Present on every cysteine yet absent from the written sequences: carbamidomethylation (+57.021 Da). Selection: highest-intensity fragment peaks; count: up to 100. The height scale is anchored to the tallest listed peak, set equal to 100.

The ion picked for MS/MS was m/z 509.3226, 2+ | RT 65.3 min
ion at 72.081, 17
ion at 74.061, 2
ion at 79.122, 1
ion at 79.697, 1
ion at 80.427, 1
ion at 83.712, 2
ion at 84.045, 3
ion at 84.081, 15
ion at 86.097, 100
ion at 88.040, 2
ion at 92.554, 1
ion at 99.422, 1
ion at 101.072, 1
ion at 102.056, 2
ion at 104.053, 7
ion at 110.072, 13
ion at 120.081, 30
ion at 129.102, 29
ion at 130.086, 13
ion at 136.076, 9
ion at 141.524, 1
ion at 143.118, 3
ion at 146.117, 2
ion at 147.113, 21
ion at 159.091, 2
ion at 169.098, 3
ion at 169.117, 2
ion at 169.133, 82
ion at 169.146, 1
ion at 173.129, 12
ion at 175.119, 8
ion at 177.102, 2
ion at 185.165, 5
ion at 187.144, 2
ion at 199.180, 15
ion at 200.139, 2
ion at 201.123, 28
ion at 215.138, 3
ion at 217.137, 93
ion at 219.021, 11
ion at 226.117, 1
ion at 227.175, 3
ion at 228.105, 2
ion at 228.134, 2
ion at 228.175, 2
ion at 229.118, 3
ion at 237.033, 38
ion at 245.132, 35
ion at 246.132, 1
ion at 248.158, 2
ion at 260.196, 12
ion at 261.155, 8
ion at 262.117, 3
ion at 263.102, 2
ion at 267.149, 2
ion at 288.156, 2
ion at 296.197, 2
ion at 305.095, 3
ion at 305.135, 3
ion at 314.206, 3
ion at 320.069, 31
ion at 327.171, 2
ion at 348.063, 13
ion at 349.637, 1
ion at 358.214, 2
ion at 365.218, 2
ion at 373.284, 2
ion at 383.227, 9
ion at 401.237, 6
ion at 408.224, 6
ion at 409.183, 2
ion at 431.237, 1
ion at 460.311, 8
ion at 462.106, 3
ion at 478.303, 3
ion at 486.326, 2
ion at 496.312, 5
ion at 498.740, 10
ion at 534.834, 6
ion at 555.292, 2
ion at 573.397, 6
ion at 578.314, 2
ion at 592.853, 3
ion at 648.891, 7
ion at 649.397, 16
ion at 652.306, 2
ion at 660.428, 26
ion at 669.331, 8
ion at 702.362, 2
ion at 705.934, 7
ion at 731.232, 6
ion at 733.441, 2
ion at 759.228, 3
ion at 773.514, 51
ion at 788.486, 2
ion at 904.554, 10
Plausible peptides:
* LMLSLSLLK: 0.99
Chemical formula: C47H88N10O12S
Monoisotopic mass: 1016.6304 Da
Explained intensity: 53%
Cleavages seen: 8 of 8
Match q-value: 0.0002
Source protein: Lon protease homolog (PSYICH_LOCUS650, A0A9P0G7C0)
Protein's organism: Psylliodes chrysocephalus
Marked peaks:
Imm-K-NH3 84.081
Imm-L/I 86.097
Imm-M 104.053
y_1-H2O 129.102
y_1-NH3 130.086
y_1 147.113
internal-LS-CO 173.129
internal-LL-CO 199.180
internal-LS 201.123
a_2 217.137
internal-LL 227.175
b_2 245.132
y_2 260.196
internal-SLS 288.156
internal-LSL-H2O 296.197
internal-LSL 314.206
b_3 358.214
y_3 373.284
internal-LSLS 401.237
y_4 460.311
y_5 573.397
y_6 660.428
y_7 773.514
y_8 904.554

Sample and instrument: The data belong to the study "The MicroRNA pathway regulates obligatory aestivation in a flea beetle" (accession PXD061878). Sample from Psylliodes chrysocephalus. Protease used: trypsin. Tandem mass spectra were obtained on Q Exactive by means of HCD fragmentation.